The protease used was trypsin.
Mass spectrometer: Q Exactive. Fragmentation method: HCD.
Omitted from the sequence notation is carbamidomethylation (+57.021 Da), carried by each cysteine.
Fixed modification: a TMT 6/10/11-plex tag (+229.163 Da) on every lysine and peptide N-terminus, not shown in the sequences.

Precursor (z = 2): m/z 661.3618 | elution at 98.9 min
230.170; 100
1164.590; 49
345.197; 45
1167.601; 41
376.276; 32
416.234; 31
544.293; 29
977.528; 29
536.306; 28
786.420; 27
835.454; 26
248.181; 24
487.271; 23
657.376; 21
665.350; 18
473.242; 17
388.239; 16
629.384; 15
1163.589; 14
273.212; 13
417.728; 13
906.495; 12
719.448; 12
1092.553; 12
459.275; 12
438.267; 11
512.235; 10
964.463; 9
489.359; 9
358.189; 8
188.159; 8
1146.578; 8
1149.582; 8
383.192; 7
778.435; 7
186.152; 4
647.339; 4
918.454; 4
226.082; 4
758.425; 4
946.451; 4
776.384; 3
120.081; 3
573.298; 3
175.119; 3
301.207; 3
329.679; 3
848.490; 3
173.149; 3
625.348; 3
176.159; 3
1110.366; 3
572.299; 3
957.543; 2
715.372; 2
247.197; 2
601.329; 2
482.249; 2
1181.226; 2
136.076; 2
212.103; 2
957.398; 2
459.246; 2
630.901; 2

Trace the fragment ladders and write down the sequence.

The precursor sits at m/z 661.3618 with charge 2+, so the neutral mass is 1320.709 Da.

From the C-terminus, the y series, with water plus one proton (19.018) as its origin:
y1 376.276: +357.258 = K(+229.16)
y2 536.306: +160.030 = C(+57.02)
y3 665.350: +129.044 = E
y4 778.435: +113.085 = L/I
y5 835.454: +57.019 = G
y6 906.495: +71.041 = A
y7 977.528: +71.033 = A
From the end of the y ladder to the whole peptide (MH+): 344.19 = D with the terminal +229.16

For the b series, read from the N-terminus and start from a proton (1.007):
b1 345.197: +344.190 = D with the terminal +229.16
b2 416.234: +71.037 = A
b3 487.271: +71.037 = A
b4 544.293: +57.022 = G
b5 657.376: +113.083 = L/I
b6 786.420: +129.044 = E
b7 946.451: +160.031 = C(+57.02)
MH+ - H2O - last b ion: 357.25 = K(+229.16)

With a calculated mass of 1320.711 Da, DAAGLECK is the matched peptide. Telling L from I takes more than these masses.

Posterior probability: 99%
Fragment matches:
y1: 376.276
y2: 536.306
y3: 665.350
y4: 778.435
y5: 835.454
y6: 906.495
y7: 977.528
b1: 345.197
b2: 416.234
b3: 487.271
b4: 544.293
b5: 657.376
b6: 786.420
b7: 946.451
y3-H2O: 647.339
a2: 388.239
a3: 459.275
a5: 629.384
a6: 758.425
a7: 918.454
tag ion: 230.170